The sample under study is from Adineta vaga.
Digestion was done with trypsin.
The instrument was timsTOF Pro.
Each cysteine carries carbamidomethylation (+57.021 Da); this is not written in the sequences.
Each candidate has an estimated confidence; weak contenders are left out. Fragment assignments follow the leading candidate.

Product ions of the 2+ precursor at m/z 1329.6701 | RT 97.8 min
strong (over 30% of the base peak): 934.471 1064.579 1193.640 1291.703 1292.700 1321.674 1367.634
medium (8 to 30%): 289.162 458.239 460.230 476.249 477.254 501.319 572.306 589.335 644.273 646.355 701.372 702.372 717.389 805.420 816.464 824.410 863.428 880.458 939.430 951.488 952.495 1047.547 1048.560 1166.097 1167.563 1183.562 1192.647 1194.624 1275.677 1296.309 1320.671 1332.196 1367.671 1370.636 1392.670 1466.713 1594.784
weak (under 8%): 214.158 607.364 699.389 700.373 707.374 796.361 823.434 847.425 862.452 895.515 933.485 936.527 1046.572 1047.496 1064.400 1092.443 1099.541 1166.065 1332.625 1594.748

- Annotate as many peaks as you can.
  a2 = 214.158, y2 = 289.162, b4-H2O = 458.239, b4 = 476.249, y4 = 501.319, b5-NH3 = 572.306, b5 = 589.335, b6-H2O = 699.389, b6-NH3 = 700.373, b6 = 717.389, y6 = 824.410, b7-H2O = 862.452, b7-NH3 = 863.428, b7 = 880.458, b8-H2O = 933.485, b8-NH3 = 934.471, y7 = 939.430, b8 = 951.488, b8 iso1 = 952.495, b9-H2O = 1046.572, b9-NH3 = 1047.547, b9 = 1064.579, y9 = 1183.562, b11 = 1192.647, b12 = 1291.703, b12 iso1 = 1292.700, p-H2O^2 = 1320.671, y11 = 1367.634, y12 = 1466.713, y14 = 1594.784

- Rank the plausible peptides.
  QLSFLQYAIGAVPSPFDCYLVNR (99%)